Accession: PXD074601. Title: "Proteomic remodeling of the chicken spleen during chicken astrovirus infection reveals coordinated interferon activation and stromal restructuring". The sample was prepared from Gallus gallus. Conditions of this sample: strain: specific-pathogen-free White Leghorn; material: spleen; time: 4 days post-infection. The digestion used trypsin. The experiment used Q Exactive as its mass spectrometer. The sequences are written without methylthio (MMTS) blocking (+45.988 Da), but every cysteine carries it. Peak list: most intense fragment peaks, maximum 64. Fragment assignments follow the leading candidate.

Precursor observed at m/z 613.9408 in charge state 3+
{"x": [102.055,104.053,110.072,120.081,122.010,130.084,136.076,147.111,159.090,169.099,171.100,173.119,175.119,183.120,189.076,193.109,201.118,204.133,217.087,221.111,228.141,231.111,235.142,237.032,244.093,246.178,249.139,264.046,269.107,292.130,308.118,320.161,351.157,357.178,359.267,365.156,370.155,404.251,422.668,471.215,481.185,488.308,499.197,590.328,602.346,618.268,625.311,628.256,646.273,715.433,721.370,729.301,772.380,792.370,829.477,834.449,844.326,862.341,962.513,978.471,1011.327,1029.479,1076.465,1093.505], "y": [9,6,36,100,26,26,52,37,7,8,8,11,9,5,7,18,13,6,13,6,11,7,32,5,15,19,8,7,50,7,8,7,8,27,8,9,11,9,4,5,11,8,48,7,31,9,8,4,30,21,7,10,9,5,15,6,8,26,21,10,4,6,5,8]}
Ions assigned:
102.055 imm(E)
104.053 imm(M)
110.072 imm(H)
120.081 imm(F)
147.111 y1
244.093 int NE
246.178 y2
264.046 int CN
269.107 b2
357.178 int LNE
359.267 y3
365.156 b6-H2O++
370.155 b3
422.668 b7-H2O++
481.185 b4-H2O
488.308 y4
499.197 b4
602.346 y5
618.268 a5
628.256 b5-H2O
646.273 b5
715.433 y6
729.301 b6-H2O
829.477 y7
844.326 b7-H2O
862.341 b7
978.471 y8
1011.327 b8
1076.465 y9-NH3
1093.505 y9
Best hit: HMTEFTDCNLNELVK 0.99
Mass error: +0.2 ppm; Backbone bonds with an ion: 13 of 14; Protein match: Proteasome subunit alpha type-1 (PSMA1, O42265); Protein's organism: Gallus gallus; Precursor neutral mass: 1838.801 Da; Order taken from the database: H1-M2